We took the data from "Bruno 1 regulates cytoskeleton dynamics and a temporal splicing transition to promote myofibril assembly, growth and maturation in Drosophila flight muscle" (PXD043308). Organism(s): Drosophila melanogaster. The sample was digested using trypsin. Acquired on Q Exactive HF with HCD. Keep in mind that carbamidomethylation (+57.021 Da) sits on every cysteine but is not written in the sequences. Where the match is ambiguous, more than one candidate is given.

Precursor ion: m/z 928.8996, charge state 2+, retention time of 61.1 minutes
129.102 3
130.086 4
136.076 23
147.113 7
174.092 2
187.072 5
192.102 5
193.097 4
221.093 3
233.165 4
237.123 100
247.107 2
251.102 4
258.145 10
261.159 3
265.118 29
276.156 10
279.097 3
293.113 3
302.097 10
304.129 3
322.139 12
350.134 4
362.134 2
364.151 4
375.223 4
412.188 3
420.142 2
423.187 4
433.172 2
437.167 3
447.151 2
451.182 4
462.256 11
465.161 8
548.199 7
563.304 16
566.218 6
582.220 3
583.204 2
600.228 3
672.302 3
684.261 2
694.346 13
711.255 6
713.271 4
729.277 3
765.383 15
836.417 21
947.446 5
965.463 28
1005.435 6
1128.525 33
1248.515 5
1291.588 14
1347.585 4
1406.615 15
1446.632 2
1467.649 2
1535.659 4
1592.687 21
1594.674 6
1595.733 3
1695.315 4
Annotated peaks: 129.102 = y1-H2O; 130.086 = y1-NH3; 136.076 = immonium Y; 147.113 = y1; 187.072 = internal-GE; 193.097 = internal-YG-CO; 221.093 = internal-YG; 237.123 = a2; 247.107 = b2-H2O; 251.102 = internal-DY-CO; 258.145 = y2-H2O; 265.118 = b2; 276.156 = y2; 279.097 = internal-DY; 293.113 = internal-YE; 302.097 = internal-GED; 304.129 = b3-H2O; 322.139 = b3; 350.134 = internal-YGE; 364.151 = internal-YEA; 375.223 = y3; 423.187 = a4; 433.172 = b4-H2O; 451.182 = b4; 462.256 = y4; 465.161 = internal-YGED; 548.199 = b5-H2O; 563.304 = y5; 694.346 = y6; 711.255 = b6-H2O; 729.277 = b6; 765.383 = y7; 836.417 = y8; 947.446 = y9-H2O; 965.463 = y9; 1128.525 = y10; 1291.588 = y11; 1406.615 = y12; 1535.659 = y13; 1592.687 = y14
Best match: TYGEDYYEAAMTSVEK
Match confidence: 99%
Modified residues: none | Molecular formula: C81H117N17O31S | Mass error: +1.3 ppm | Explained intensity: 86% | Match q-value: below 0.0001 | Organism: Drosophila melanogaster | Neutral mass: 1855.785 Da